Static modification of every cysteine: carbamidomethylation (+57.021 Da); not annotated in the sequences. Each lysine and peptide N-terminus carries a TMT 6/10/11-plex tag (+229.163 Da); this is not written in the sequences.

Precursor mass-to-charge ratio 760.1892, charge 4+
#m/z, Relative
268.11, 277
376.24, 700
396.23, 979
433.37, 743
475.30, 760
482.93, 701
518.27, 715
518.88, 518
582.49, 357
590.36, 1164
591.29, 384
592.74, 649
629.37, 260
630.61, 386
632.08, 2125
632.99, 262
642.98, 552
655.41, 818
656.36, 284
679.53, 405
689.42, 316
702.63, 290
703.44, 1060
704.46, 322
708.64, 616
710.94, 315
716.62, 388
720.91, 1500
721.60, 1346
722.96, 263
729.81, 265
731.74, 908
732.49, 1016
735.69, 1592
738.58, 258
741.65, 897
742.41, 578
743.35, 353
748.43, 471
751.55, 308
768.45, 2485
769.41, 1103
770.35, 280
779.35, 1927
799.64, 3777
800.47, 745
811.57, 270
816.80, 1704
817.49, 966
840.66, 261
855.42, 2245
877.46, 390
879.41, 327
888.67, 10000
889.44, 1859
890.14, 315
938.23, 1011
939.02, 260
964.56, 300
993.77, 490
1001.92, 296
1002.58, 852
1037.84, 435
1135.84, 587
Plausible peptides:
* APSVALPVAQVPTDPGHFSVLLDVK, carrying a sodium ion in place of a proton (+21.982 Da) at an undetermined site 0.90
Species: Homo sapiens
Annotation:
- 376.24: y1
- 475.30: y2
- 590.36: y3
- 703.44: y4
- 1002.58: y7
- 720.91: y11^2
- 888.67: y14^2
- 938.23: y15^2
- 655.41: b5
- 768.45: b6
- 964.56: b8
- 632.08: b11^2
- 799.64: b14^2
- 591.29: y3 iso1
- 656.36: b5 iso1
- 704.46: y4 iso1
- 769.41: b6 iso1

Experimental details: Origin (species): Homo sapiens. Sample details: material: formalin-fixed paraffin-embedded tumour tissue; clinical group: soft tissue sarcoma; mixed: 10 sarcoma patient samples plus pooled reference; fraction: high-pH fraction 05. Enzymatic digestion was performed using trypsin. Instrument: Orbitrap Fusion Lumos; fragmentation: CID. The fragment scans are low resolution (about ±0.5 m/z).